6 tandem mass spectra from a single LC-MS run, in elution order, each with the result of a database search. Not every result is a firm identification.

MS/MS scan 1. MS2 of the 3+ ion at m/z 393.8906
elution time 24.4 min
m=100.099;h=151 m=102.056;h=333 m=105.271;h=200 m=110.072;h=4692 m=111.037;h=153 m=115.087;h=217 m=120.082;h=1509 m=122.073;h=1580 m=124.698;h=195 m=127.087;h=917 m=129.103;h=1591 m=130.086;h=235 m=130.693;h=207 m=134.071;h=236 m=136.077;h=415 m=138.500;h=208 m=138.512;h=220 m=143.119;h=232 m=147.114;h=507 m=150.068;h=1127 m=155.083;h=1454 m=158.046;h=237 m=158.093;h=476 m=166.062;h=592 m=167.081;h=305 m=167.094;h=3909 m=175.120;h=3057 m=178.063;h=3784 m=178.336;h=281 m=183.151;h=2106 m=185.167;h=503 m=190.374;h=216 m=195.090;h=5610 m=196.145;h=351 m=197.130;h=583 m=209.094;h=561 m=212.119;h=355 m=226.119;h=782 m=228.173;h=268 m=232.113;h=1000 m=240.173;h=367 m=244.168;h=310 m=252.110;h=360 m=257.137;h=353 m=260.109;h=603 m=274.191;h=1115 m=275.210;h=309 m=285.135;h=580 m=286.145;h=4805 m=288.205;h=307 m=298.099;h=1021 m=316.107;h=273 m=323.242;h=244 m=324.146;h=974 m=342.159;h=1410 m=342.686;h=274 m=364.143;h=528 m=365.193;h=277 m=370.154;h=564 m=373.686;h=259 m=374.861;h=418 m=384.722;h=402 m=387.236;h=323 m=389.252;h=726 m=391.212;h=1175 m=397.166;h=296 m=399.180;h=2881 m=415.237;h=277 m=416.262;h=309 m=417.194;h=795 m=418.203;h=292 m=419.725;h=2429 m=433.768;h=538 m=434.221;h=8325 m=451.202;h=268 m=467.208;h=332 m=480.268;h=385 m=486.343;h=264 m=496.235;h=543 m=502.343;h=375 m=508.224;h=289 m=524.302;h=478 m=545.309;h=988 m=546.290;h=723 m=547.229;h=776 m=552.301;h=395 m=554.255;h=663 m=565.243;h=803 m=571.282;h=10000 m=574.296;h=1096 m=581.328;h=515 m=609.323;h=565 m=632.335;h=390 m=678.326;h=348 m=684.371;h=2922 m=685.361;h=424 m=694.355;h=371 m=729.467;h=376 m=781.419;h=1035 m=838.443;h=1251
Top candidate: [+27.9949]-EGVHGGLINKK - 0.35
Neutral mass: 1178.650 Da
Peak assignments:
* 102.056 = imm E
* 110.072 = imm H
* 129.103 = y1-H2O
* 130.086 = y1-NH3
* 147.114 = y1
* 158.046 = b1
* 275.210 = y2
* 286.145 = a3
* 389.252 = y3
* 433.768 = y8²⁺
* 451.202 = b4
* 502.343 = y4
* 508.224 = b5
* 547.229 = b6-H2O
* 565.243 = b6
* 678.326 = b7
* 729.467 = y7

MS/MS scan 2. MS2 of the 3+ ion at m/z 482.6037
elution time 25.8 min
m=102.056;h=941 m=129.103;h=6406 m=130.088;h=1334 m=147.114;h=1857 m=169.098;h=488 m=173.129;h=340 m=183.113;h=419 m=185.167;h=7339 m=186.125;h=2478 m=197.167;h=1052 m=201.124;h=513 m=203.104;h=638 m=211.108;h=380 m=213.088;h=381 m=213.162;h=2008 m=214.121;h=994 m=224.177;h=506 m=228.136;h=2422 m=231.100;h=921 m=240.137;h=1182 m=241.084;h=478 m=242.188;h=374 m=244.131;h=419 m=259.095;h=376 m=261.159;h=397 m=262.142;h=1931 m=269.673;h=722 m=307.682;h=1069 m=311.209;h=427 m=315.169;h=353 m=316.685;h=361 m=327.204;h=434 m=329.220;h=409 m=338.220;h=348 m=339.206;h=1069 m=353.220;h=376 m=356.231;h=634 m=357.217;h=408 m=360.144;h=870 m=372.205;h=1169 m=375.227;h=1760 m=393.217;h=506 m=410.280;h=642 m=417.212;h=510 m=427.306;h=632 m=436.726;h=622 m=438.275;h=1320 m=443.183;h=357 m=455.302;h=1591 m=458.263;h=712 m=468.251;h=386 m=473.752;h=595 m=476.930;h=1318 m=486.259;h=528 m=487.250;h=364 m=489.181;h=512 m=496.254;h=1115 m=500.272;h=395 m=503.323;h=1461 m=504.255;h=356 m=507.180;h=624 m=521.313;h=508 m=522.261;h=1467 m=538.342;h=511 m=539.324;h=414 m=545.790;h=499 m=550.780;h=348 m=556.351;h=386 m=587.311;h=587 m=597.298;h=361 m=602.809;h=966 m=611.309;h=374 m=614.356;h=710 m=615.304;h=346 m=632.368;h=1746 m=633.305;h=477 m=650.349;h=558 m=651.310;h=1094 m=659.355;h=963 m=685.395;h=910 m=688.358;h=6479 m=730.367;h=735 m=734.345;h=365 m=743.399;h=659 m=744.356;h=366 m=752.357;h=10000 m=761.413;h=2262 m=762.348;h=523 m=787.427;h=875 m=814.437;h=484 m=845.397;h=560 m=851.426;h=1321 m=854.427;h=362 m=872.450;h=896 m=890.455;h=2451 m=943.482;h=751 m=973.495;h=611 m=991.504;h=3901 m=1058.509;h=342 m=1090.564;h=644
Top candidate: KLNVTEQ[+0.9840]EKIDK - 0.99
Chemical formula: C62H108N16O23; Matched intensity: 48%; Neutral mass: 1444.789 Da
Peak assignments:
* 102.056 = imm E
* 129.103 = y1-H2O
* 130.088 = y1-NH3
* 147.114 = y1
* 224.177 = b2-H2O
* 242.188 = b2
* 244.131 = y2-H2O
* 262.142 = y2
* 269.673 = b5-H2O²⁺
* 307.682 = y5-H2O²⁺
* 315.169 = int NVT
* 316.685 = y5²⁺
* 327.204 = int LNV
* 338.220 = b3-H2O
* 339.206 = b3-NH3
* 356.231 = b3
* 357.217 = y3-H2O
* 360.144 = int TEQ[+0.9840]
* 372.205 = y6-H2O²⁺
* 375.227 = y3
* 427.306 = a4
* 436.726 = y7-H2O²⁺
* 438.275 = b4-NH3
* 455.302 = b4
* 476.930 = precursor-NH3³⁺
* 486.259 = int EKID
* 487.250 = y8-H2O²⁺
* 496.254 = y8²⁺
* 500.272 = int Q[+0.9840]EKI
* 503.323 = y4
* 538.342 = b5-H2O
* 539.324 = b5-NH3
* 545.790 = y9²⁺
* 556.351 = b5
* 602.809 = y10²⁺
* 614.356 = y5-H2O
* 632.368 = y5
* 650.349 = b11²⁺
* 659.355 = y11²⁺
* 685.395 = b6
* 743.399 = y6-H2O
* 761.413 = y6
* 814.437 = b7
* 872.450 = y7-H2O
* 890.455 = y7
* 943.482 = b8
* 973.495 = y8-H2O
* 991.504 = y8
* 1090.564 = y9

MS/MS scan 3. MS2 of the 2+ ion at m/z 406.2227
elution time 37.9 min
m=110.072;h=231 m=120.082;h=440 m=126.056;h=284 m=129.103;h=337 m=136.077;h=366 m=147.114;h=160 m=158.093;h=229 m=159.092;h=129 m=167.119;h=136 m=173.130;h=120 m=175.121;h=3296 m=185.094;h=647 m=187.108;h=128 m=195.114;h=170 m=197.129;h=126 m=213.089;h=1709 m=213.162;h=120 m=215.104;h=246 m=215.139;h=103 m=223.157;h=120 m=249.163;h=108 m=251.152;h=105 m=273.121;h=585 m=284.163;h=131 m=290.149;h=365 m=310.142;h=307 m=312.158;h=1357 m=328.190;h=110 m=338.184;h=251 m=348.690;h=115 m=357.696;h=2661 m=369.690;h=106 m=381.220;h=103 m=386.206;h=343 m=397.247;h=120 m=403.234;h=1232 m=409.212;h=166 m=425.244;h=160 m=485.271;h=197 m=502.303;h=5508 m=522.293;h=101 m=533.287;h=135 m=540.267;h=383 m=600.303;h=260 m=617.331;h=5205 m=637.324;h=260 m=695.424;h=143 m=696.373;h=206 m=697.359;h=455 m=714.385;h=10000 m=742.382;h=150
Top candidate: PPDVLDR - 0.99
Chemical formula: C35H58N10O12; Matched intensity: 90%; Neutral mass: 810.431 Da; Cleavage: one end was not made by the enzyme
Peak assignments:
* 158.093 = y1-NH3
* 167.119 = a2
* 175.121 = y1
* 185.094 = int PD-CO
* 187.108 = int DV-CO
* 195.114 = b2
* 213.089 = int PD
* 213.162 = int VL
* 215.104 = int DV
* 273.121 = y2-NH3
* 290.149 = y2
* 310.142 = b3
* 312.158 = int PDV
* 328.190 = int DVL
* 348.690 = y6-H2O²⁺
* 357.696 = y6²⁺
* 381.220 = a4
* 386.206 = y3-NH3
* 403.234 = y3
* 409.212 = b4
* 425.244 = int PDVL
* 502.303 = y4
* 522.293 = b5
* 600.303 = y5-NH3
* 617.331 = y5
* 637.324 = b6
* 696.373 = y6-H2O
* 697.359 = y6-NH3
* 714.385 = y6

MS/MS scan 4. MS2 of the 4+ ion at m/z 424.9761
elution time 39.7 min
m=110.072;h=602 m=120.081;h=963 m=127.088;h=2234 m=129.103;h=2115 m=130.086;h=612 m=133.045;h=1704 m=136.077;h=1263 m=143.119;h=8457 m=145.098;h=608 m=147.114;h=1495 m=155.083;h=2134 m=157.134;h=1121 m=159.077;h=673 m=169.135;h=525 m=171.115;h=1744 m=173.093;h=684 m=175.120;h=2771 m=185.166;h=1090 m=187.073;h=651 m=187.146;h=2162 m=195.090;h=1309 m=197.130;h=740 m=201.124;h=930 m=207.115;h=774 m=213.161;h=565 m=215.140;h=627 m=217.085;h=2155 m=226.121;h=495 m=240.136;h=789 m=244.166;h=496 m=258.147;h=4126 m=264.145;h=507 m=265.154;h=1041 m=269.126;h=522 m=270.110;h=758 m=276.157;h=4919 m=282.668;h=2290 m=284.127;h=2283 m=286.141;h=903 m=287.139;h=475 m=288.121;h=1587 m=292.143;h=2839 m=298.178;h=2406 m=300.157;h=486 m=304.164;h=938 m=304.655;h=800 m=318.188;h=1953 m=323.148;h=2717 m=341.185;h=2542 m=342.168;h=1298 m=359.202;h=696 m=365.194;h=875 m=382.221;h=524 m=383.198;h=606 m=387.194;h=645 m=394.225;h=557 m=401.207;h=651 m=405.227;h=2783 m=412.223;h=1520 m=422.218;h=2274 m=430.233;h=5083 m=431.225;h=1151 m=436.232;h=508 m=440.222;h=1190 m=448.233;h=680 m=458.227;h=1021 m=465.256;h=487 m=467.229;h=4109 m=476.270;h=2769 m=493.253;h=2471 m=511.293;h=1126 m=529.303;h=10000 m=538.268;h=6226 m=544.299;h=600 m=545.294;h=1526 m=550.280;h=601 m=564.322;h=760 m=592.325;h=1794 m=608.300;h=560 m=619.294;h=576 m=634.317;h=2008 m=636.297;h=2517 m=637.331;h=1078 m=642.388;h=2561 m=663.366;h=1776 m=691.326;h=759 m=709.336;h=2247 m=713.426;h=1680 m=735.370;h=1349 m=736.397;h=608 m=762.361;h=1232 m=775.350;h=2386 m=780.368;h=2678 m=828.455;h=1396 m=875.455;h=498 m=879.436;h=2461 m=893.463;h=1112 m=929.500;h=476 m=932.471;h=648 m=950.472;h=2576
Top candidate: GLGHQVATDALVAM[+57.0215]EK - 0.70
Neutral mass: 1695.875 Da
Peak assignments:
* 110.072 = imm H
* 129.103 = y1-H2O
* 130.086 = y1-NH3
* 143.119 = a2
* 147.114 = y1
* 171.115 = b2
* 258.147 = y2-H2O
* 270.110 = int ATD-H2O
* 276.157 = y2
* 288.121 = int ATD
* 300.157 = int DAL
* 323.148 = int GHQ
* 365.194 = b4
* 401.207 = y7-NH3²⁺
* 422.218 = int GHQV
* 436.232 = int LGHQ
* 440.222 = b9²⁺
* 465.256 = a5
* 467.229 = b10-NH3²⁺
* 493.253 = b5
* 592.325 = b6
* 634.317 = y5
* 663.366 = b7
* 735.370 = y13²⁺
* 879.436 = b9
* 932.471 = b10-H2O
* 950.472 = b10

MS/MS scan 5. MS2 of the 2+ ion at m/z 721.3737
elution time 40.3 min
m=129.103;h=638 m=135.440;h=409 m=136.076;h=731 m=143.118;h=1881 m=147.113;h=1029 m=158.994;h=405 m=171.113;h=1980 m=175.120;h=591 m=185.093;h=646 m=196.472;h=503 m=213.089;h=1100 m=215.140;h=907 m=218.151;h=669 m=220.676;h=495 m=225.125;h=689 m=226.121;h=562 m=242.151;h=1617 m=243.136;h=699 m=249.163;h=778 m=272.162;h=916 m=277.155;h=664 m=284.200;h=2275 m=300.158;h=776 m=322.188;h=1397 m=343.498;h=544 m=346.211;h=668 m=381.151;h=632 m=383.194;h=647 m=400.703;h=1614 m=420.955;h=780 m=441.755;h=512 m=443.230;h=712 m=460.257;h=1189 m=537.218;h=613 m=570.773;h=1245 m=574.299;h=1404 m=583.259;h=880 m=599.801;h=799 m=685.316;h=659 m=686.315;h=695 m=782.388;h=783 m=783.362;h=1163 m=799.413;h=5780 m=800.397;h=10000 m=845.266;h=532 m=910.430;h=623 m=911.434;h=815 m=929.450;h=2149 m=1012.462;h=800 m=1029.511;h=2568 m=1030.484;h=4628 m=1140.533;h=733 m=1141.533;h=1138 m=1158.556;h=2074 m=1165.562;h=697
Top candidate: GLLQTEPQ[+0.9840]NNQAK - 0.90 / GLLQTEPQN[+0.9840]NQAK - 0.05
Too few site-determining ions to place the modification firmly.
Chemical formula: C60H100N18O23; Matched intensity: 58%; Neutral mass: 1440.733 Da
Peak assignments for the first candidate:
* 129.103 = y1-H2O
* 143.118 = a2
* 147.113 = y1
* 171.113 = b2
* 218.151 = y2
* 242.151 = int LQ
* 284.200 = b3
* 346.211 = y3
* 400.703 = y7²⁺
* 443.230 = y4-NH3
* 460.257 = y4
* 570.773 = y10-H2O²⁺
* 574.299 = y5
* 686.315 = y6-NH3
* 783.362 = y7-NH3
* 800.397 = y7
* 911.434 = y8-H2O
* 929.450 = y8
* 1012.462 = y9-H2O
* 1030.484 = y9
* 1140.533 = y10-H2O
* 1141.533 = y10-NH3
* 1158.556 = y10

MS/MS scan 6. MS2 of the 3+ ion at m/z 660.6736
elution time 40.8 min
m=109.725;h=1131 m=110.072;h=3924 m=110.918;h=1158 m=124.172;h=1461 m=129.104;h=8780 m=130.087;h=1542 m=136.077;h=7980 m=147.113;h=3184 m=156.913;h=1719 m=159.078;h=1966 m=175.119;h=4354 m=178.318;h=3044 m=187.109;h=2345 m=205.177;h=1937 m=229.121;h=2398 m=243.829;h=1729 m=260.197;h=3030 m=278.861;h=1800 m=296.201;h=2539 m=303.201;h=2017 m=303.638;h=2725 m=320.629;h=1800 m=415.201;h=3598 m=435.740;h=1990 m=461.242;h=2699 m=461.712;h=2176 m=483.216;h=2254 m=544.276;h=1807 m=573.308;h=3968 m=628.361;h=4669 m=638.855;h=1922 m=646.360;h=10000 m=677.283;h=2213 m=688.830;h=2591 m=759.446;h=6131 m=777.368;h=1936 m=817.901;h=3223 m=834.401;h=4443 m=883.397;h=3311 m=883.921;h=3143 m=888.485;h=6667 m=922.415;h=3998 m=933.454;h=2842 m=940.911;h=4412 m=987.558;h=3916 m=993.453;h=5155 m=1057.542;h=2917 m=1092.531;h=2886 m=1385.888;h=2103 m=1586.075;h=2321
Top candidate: KLENC[+57.0215]NYAVELGKN[+0.9840]QAK - 0.80 / KLENC[+57.0215]NYAVELGKNQ[+0.9840]AK - 0.15
Too few site-determining ions to place the modification firmly.
Neutral mass: 1978.999 Da
Peak assignments for the first candidate:
* 129.104 = y1-H2O
* 130.087 = y1-NH3
* 136.077 = imm Y
* 147.113 = y1
* 435.740 = y8-H2O²⁺
* 461.242 = y4
* 461.712 = b7²⁺
* 646.360 = y6
* 759.446 = y7
* 817.901 = b14²⁺
* 888.485 = y8
* 922.415 = b7
* 987.558 = y9
* 993.453 = b8
* 1092.531 = b9

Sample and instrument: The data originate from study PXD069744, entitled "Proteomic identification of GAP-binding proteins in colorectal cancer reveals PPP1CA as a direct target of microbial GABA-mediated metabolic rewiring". Source species: Homo sapiens. Sample conditions: strain: RKO; material: cell lysate; health: colorectal cancer; treatment: vehicle (DMSO). Proteolysis: trypsin. The fragmentation method was HCD, and the measurements were made on Orbitrap Fusion Lumos.